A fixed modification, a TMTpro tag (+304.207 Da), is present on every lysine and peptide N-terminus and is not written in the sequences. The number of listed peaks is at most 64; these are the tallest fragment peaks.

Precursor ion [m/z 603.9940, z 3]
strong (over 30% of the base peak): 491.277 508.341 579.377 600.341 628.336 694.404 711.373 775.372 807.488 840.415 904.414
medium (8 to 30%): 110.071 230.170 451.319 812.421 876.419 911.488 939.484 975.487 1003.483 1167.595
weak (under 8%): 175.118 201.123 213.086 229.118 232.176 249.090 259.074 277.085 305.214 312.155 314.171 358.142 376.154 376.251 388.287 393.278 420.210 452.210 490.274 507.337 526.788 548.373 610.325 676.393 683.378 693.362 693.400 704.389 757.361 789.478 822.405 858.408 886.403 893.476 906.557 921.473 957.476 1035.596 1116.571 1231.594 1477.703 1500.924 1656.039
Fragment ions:
451.319  y(1)
508.341  y(2)
579.377  y(3)
694.404  y(4)
807.488  y(5)
906.557  y(6)
1035.596  y(7)
376.251  b(1)
491.277  b(2)
628.336  b(3)
775.372  b(4)
904.414  b(5)
1003.483  b(6)
1116.571  b(7)
1231.594  b(8)
676.393  y(4)-H2O
789.478  y(5)-H2O
610.325  b(3)-H2O
711.373  b(4)-CH4SO
757.361  b(4)-H2O
840.415  b(5)-CH4SO
886.403  b(5)-H2O
939.484  b(6)-CH4SO
1167.595  b(8)-CH4SO
600.341  a(3)
876.419  a(5)
975.487  a(6)
201.123  internal EV-CO
229.118  internal EV
249.090  internal M[Oxidation]E-CO
259.074  internal M[Oxidation]E-H2O
277.085  internal M[Oxidation]E
358.142  internal M[Oxidation]EV-H2O
376.154  internal M[Oxidation]EV
110.071  imm H
305.214  intact tag
Ranked matches:
* AN[Deamidated]HM[Oxidation]EVLDAGK, 0.99
Formula: C65[13C]14H130N16[15N]4O25S; Calculated mass: 1808.9588 Da; Precursor mass error: +0.8 ppm; Matched intensity: 89%; Cleavages seen: 10 of 10; Precursor neutral mass: 1808.960 Da

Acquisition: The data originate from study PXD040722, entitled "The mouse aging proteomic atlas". Sampled organism(s): Mus musculus. Conditions of this sample: strain: C57BL/6J; genotype: wild type; mixed in run: ages 6, 15, 24 and 30 months. Peptides were produced with trypsin as the protease. Spectrometer: Orbitrap Fusion Lumos.